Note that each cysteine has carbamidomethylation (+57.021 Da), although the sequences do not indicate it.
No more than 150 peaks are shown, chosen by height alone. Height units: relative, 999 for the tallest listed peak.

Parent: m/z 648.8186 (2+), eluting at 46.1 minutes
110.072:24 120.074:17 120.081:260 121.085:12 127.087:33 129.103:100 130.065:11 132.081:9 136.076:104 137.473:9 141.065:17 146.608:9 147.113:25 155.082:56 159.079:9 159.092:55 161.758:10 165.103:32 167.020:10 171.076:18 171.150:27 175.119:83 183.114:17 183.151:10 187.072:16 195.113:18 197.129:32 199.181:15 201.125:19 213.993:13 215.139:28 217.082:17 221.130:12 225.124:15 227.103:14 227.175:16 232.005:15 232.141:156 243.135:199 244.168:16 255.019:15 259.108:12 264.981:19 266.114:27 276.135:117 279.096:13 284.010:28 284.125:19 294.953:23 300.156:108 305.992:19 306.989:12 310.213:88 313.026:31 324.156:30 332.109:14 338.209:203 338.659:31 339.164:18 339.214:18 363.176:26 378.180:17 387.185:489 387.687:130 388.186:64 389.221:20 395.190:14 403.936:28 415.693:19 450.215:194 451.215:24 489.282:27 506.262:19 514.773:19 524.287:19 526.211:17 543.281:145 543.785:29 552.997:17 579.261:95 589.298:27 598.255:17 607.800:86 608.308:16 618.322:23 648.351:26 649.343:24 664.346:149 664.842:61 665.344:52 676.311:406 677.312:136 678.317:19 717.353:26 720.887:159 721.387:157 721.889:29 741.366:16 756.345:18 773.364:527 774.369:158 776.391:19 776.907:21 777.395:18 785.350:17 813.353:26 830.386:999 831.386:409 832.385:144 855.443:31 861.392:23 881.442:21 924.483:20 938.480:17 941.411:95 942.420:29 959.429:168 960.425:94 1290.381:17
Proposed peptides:
  [Gln->pyro-Glu]-QLLEGPPESMGR (confidence 99%)
Mods: cyclisation to pyroglutamate on the N-terminus | Theoretical neutral mass: 1295.6180 Da | Mass error: +3.6 ppm | From protein: Rab GDP dissociation inhibitor alpha (GDI1, P31150) | Position in protein: 57-68 | Protein's organism: Homo sapiens | Observed mass: 1295.623 Da | Residues the ladder does not order: Q1-L2, S9-M10
Labelled peaks: 127.09 GP-CO internal | 155.08 GP internal | 159.08 EG-CO internal | 175.12 y1+ | 187.07 EG internal | 195.11 PP internal | 197.13 a2+ | 199.18 LL-CO internal | 215.14 LE-CO internal | 217.08 ES internal | 225.12 b2+ | 227.10 PE internal | 227.18 LL internal | 232.14 y2+ | 243.14 LE internal | 266.11 EGP-H2O internal | 284.13 EGP internal | 300.16 LEG internal | 310.21 a3+ | 324.16 PPE internal | 338.21 b3+ | 338.66 y6++ | 339.16 y6++ M+1 | 339.21 b3+ M+1 | 378.18 y7-H2O++ | 387.19 y7++ | 387.69 y7++ M+1 | 388.19 y7++ M+2 | 415.69 y8++ | 450.22 y4+ | 451.22 y4+ M+1 | 506.26 b5-H2O+ | 579.26 y5+ | 676.31 y6+ | 677.31 y6+ M+1 | 678.32 y6+ M+2 | 773.36 y7+ | 774.37 y7+ M+1 | 813.35 y8-NH3+ | 830.39 y8+ | 831.39 y8+ M+1 | 832.39 y8+ M+2 | 941.41 y9-H2O+ | 942.42 y9-H2O+ M+1 | 959.43 y9+ | 960.43 y9+ M+1

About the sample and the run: The biological material was derived from Homo sapiens. Tandem mass spectra were obtained by HCD.